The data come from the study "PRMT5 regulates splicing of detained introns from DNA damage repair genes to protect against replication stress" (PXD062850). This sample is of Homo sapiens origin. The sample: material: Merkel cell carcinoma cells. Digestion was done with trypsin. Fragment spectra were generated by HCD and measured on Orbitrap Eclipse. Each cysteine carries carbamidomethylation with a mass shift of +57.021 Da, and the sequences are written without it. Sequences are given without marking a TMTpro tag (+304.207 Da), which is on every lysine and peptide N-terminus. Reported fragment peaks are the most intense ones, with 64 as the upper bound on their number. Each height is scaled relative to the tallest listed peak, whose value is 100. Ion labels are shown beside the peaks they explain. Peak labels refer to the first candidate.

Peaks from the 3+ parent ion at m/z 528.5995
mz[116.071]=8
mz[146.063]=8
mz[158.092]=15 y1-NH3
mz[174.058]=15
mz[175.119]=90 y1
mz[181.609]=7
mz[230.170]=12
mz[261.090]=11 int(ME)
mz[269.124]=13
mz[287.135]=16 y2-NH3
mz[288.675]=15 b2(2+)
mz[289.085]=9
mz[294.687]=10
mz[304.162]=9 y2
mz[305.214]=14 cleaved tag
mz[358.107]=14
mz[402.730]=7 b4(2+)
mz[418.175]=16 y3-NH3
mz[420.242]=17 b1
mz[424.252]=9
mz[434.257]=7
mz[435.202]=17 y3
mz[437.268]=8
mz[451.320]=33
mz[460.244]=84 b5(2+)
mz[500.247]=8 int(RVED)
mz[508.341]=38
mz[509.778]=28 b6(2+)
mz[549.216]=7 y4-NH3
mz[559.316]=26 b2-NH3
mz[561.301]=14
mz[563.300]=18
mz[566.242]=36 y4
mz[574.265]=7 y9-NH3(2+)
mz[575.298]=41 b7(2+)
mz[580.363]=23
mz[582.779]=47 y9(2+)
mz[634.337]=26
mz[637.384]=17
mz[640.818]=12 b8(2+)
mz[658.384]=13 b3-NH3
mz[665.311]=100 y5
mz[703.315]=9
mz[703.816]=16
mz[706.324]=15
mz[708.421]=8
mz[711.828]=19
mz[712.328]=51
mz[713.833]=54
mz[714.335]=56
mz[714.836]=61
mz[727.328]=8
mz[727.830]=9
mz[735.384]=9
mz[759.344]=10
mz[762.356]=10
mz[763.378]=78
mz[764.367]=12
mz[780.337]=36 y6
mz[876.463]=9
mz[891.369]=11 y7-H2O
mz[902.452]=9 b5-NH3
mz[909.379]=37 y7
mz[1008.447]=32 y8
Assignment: DRVEDVMMER
Match confidence: 0.99
PTMs: only the fixed ones
Monoisotopic mass: 1582.7768 Da
Share of listed intensity explained: 51%
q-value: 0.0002
Protein match: Laminin subunit beta-1 (LAMB1, P07942)
Protein positions: 1354-1363
Measured neutral mass: 1582.777 Da
Order taken from the database: none